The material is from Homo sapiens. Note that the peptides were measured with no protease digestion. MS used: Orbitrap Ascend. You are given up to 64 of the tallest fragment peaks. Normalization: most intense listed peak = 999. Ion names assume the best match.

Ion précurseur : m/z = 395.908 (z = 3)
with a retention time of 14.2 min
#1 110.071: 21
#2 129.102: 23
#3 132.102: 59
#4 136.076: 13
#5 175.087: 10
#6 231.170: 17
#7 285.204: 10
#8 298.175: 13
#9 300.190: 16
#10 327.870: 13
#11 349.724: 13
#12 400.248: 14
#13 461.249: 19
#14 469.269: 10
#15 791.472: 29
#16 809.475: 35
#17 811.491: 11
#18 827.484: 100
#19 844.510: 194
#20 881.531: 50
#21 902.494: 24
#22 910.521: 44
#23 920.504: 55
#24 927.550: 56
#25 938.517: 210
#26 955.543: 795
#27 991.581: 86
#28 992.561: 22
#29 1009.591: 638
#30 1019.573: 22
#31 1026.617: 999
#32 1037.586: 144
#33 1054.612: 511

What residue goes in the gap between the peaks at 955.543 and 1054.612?
The spacing comes out at 99.069. That corresponds to valine (V), residue mass 99.068.

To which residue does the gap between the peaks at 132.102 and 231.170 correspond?
The difference is 99.068, which corresponds to valine (V), residue mass 99.068.

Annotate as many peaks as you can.
* 132.102 = y1
* 231.170 = y2
* 285.204 = b4++
* 349.724 = b5++
* 469.269 = b7-H2O++
* 809.475 = b6-H2O
* 827.484 = b6
* 927.550 = a7
* 938.517 = b7-NH3
* 955.543 = b7
* 1026.617 = a8
* 1037.586 = b8-NH3
* 1054.612 = b8

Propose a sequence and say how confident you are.
1. RRKKEEQVI [0.99]

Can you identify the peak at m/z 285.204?
m/z 285.204 corresponds to b4++, i.e. the first 4 residues (RRKK), charge 2+.

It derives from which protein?
Protein PRRC2C (PRRC2C, Q9Y520), residues 1698 to 1706.

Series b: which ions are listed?
b4, b5, b6, b7 and b8.